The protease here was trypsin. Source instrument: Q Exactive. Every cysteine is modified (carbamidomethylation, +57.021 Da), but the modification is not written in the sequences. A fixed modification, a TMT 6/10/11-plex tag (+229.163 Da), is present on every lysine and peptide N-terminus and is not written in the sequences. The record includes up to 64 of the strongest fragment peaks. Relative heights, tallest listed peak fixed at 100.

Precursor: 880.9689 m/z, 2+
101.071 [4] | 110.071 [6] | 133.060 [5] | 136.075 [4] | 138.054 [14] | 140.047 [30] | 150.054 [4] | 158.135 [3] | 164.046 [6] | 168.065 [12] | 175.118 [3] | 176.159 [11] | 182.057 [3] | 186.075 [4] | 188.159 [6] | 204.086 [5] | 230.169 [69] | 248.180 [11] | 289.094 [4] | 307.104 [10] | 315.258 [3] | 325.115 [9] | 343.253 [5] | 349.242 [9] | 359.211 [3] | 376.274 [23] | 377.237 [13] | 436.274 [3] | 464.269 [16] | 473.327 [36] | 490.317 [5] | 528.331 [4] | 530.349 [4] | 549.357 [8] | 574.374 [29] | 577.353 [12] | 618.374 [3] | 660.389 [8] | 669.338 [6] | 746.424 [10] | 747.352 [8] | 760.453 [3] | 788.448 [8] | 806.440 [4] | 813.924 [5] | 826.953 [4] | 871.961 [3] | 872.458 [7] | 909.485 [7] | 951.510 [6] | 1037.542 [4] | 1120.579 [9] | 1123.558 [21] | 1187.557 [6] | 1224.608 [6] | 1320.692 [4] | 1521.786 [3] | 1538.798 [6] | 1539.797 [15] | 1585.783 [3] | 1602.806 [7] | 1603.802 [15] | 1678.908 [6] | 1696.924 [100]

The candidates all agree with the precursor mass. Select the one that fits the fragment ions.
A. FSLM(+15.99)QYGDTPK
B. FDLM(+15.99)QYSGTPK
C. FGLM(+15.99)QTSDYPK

A
Per candidate, the matched b and y ions number 10 for A, 5 for B and 3 for C.

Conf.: almost certain
Assigned peaks:
230.169  whole tag
473.327  y2
574.374  y3
376.274  y1
1123.558  b8-CH4SO
464.269  b2
377.237  b1
577.353  b3
746.424  y5
349.242  a1
1120.579  y8-CH4SO
788.448  b5-CH4SO
660.389  b4-CH4SO
549.357  a3
872.458  p-NH3^2
909.485  y6
951.510  b6-CH4SO
1224.608  b9-CH4SO
1187.557  b8
136.075  immonium Y
1037.542  y7
1320.692  y10-CH4SO
101.071  immonium Q
871.961  p-H2O^2
436.274  a2